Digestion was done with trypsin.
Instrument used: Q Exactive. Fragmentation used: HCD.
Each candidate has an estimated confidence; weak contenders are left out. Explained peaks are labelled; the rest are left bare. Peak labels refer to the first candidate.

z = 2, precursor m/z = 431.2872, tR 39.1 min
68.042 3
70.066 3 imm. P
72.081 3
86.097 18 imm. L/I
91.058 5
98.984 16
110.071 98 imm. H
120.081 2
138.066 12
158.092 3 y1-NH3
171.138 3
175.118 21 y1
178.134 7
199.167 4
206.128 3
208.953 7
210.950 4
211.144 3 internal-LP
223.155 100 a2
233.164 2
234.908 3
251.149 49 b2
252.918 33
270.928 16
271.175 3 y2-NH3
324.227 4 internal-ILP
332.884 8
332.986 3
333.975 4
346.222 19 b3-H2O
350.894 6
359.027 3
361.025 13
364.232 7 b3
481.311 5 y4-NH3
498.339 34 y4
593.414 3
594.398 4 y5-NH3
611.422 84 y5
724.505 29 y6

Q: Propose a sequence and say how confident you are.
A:
#1 HILPLLR	0.99

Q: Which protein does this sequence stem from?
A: ATP-dependent RNA helicase DOB1 (MTR4, P47047), residues 463 to 469.

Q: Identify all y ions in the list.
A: y1, y4, y5 and y6.

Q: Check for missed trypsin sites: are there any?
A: No.